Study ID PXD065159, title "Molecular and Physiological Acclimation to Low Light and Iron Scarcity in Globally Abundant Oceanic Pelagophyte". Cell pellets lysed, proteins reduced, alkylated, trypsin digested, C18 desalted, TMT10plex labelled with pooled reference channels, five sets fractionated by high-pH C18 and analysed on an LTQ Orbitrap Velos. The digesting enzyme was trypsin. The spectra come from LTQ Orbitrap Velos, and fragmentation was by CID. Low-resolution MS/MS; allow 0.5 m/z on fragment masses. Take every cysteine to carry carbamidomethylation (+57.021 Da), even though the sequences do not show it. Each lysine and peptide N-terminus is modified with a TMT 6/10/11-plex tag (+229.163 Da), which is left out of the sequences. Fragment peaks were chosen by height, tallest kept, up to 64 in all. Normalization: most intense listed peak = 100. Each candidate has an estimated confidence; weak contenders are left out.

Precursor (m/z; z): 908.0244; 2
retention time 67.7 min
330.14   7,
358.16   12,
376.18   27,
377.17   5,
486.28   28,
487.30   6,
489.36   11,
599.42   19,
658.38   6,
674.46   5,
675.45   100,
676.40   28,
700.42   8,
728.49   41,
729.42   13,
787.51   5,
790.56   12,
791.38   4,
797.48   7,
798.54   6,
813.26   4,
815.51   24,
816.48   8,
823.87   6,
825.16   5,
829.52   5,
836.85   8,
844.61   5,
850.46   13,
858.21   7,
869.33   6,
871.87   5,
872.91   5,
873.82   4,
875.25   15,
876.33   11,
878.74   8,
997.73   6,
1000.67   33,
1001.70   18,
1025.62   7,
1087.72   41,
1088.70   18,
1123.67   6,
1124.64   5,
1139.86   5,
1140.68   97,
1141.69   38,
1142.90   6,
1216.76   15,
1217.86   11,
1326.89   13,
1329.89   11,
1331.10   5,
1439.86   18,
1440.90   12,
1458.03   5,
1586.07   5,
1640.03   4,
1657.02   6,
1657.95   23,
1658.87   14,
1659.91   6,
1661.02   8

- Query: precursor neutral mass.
  Take the m/z, subtract 1.00728, multiply what remains by 2, and you get 1814.034 Da.

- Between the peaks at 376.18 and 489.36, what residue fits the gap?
  Here the gap is 113.18, a match for leucine or isoleucine (L/I) with its residue mass of 113.08.

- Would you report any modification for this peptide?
  No, there is none to report.

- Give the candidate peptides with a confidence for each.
  QQLESPIDWLK [0.99]

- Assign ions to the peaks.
  358.16 -> b1, 376.18 -> y1, 377.17 -> y1 isotope, 486.28 -> b2, 487.30 -> b2 isotope, 489.36 -> y2, 599.42 -> b3, 658.38 -> y3-NH3, 675.45 -> y3, 676.40 -> y3 isotope, 700.42 -> a4, 728.49 -> b4, 729.42 -> b4 isotope, 787.51 -> a5, 790.56 -> y4, 791.38 -> y4 isotope, 797.48 -> b5-H2O, 815.51 -> b5, 816.48 -> b5 isotope, 997.73 -> a7, 1000.67 -> y6, 1001.70 -> y6 isotope, 1025.62 -> b7, 1087.72 -> y7, 1088.70 -> y7 isotope, 1123.67 -> b8-NH3, 1124.64 -> b8-NH3 isotope, 1140.68 -> b8, 1141.69 -> b8 isotope, 1216.76 -> y8, 1217.86 -> y8 isotope, 1326.89 -> b9, 1329.89 -> y9, 1439.86 -> b10

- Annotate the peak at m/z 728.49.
  m/z 728.49 represents b4, namely the first 4 residues (QQLE), charge 1+.

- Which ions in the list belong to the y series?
  y1, y2, y3, y4, y6, y7, y8 and y9.

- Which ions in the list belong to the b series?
  b1, b2, b3, b4, b5, b7, b8, b9 and b10.